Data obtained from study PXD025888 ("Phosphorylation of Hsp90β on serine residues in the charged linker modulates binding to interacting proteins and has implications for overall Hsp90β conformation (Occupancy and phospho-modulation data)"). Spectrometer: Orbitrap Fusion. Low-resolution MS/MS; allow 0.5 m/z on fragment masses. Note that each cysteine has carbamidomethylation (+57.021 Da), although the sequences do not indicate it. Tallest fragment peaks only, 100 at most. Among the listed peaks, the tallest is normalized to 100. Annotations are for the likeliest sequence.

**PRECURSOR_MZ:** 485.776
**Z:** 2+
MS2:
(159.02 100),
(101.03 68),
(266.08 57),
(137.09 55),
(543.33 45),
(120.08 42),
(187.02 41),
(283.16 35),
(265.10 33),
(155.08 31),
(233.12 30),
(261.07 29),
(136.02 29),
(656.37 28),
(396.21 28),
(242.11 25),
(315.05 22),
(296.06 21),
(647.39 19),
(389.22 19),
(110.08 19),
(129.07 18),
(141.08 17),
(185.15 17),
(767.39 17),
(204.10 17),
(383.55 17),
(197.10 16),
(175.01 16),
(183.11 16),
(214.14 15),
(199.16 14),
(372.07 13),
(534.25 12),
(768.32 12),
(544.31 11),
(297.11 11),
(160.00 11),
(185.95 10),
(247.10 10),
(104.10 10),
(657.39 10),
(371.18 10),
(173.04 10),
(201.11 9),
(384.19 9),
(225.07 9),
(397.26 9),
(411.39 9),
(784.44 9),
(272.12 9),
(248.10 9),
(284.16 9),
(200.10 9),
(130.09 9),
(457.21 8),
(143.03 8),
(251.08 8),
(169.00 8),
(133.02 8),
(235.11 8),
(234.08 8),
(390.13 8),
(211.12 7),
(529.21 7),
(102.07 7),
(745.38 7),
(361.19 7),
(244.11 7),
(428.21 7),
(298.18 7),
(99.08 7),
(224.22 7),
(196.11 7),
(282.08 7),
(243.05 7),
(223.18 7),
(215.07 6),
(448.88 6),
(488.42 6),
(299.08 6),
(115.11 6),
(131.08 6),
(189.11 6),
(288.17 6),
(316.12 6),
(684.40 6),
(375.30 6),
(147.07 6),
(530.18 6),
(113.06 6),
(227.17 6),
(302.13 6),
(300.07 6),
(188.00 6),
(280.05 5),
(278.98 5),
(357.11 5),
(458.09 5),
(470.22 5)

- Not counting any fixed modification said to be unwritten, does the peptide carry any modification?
  Yes. Present: a heavy SILAC label on K8.

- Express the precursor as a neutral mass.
  With 1.00728 as the proton mass, (m/z − 1.00728) × 2 = 969.537 Da.

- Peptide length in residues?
  Residue count: 8.

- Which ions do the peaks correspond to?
  120.08 imm F | 137.09 y1-H2O | 155.08 y1 | 159.02 a2 | 169.00 b2-H2O | 187.02 b2 | 265.10 y2-H2O | 266.08 y2-NH3 | 272.12 y4 2+ | 283.16 y2 | 315.05 b3 | 396.21 y3 | 397.26 y3 isotope | 428.21 b4 | 543.33 y4 | 544.31 y4 isotope | 656.37 y5 | 657.39 y5 isotope | 767.39 y6-NH3 | 784.44 y6

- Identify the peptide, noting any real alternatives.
  DAQIFIQK[Label:13C(6)15N(2)], 0.99

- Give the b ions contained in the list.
  b2, b3 and b4.

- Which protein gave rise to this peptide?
  Catalase (CAT, P04040), residues 469 to 476.